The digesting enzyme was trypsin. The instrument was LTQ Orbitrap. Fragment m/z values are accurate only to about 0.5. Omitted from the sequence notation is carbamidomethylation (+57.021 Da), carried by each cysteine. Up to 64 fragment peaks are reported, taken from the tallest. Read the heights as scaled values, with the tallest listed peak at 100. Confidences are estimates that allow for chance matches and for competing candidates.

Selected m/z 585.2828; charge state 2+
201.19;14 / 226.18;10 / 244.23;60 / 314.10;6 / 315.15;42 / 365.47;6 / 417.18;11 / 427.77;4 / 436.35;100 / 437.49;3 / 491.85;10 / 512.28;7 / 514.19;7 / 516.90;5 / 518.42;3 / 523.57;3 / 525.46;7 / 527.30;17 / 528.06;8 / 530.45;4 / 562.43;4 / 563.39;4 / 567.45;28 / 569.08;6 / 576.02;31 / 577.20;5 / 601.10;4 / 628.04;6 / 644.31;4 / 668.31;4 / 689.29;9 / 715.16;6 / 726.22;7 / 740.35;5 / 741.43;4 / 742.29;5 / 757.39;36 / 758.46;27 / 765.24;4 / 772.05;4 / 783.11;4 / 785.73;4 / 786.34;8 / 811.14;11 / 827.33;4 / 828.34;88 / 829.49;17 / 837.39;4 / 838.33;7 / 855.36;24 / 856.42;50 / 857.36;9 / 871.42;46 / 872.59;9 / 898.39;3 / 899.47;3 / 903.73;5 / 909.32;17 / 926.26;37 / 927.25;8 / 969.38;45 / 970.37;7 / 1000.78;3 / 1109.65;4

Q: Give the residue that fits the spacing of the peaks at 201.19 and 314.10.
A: Measured gap 112.91 versus residue mass 113.08: a match to leucine or isoleucine (L/I).

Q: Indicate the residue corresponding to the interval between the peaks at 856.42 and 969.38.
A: The spacing comes out at 112.96. That corresponds to leucine or isoleucine (L/I), residue mass 113.08.

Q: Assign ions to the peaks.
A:
244.23  y2 +PK
315.15  y3 +A
689.29  y6 +FNL
856.42  y7 +S(ph)
969.38  y8 +I
201.19  b2 +AE
314.10  b3 +I
628.04  b5 +S(ph)F
742.29  b6 +N
855.36  b7 +L
926.26  b8 +A
226.18  y2-H2O
871.42  y8-H3PO4
436.35  y8-H3PO4^2
644.31  b6-H3PO4
757.39  b7-H3PO4
837.39  b7-H2O
828.34  b8-H3PO4
909.32  b8-NH3
827.33  a7
898.39  a8
576.02  p-H2O^2
829.49  b8-H3PO4 iso1
857.36  y7 iso1
872.59  y8-H3PO4 iso1
927.25  b8 iso1
970.37  y8 iso1

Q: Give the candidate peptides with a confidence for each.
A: AEIS(ph)FNLAPK
How sure: 0.99
Lower-ranked matches: none

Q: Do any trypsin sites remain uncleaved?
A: None present.

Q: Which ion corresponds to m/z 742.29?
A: m/z 742.29 = b6; the first 6 residues (AEISFN), charge 1+.

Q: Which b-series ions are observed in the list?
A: b2, b3, b5, b6, b7 and b8.

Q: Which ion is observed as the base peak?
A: m/z 436.35 = y8-H3PO4^2; the last 8 residues (ISFNLAPK), charge 2+ after loss of phosphoric acid.